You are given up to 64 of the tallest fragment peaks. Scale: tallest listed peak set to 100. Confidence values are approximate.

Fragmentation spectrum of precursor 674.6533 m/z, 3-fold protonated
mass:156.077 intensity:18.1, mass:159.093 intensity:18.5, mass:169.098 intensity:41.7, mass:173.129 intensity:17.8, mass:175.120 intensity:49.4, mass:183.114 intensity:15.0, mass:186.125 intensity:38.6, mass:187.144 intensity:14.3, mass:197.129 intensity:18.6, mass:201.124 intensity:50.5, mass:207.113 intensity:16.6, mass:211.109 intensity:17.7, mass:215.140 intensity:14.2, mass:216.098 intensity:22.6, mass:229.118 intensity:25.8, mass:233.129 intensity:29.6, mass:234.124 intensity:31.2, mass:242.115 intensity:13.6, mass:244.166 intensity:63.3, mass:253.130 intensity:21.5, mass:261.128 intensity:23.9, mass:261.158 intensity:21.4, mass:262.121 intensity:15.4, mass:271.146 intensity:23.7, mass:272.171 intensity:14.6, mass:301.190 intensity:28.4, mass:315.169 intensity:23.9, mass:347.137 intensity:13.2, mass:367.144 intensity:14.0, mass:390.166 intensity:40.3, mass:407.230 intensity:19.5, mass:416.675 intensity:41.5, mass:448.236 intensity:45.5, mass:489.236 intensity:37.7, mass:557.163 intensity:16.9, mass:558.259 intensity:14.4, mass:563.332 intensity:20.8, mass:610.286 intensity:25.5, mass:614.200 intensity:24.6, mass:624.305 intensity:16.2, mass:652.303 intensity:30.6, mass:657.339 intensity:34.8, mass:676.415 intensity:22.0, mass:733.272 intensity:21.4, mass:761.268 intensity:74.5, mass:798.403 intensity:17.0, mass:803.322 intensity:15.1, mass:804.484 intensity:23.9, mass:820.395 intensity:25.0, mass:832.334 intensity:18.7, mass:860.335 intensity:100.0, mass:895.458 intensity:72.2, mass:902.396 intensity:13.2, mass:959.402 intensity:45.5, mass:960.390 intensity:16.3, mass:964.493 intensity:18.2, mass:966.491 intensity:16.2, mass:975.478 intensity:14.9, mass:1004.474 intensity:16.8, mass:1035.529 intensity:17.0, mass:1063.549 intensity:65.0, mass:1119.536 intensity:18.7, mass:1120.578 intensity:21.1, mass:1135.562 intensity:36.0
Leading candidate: SDC(cam)H(cam)GFVVPAPYEVYPK - 45%; else (cam)-SDC(cam)HGFVVPAPYEVYPK - 15%; else SD(cam)C(cam)HGFVVPAPYEVYPK - 5%
Measured neutral mass: 2020.938 Da
Fragment annotation, assuming the first:
- 244.17: y2
- 390.17: internal-PYE
- 407.23: y3
- 448.24: y7^2+
- 489.24: internal-PYEV
- 558.26: internal-PAPYE
- 614.20: b5
- 652.30: internal-PYEVY
- 733.27: a6
- 761.27: b6
- 798.40: y6
- 860.34: b7
- 895.46: y7
- 959.40: b8
- 966.49: y8
- 1063.55: y9

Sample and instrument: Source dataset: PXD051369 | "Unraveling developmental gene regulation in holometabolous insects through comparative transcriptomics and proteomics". Sample species: Bombyx mori. The sample: material: whole animal; time: pupa, day 3 post-pupation; stage: pupa. Proteolytic enzyme: trypsin. Spectra from Orbitrap Exploris 480, fragmentation method HCD.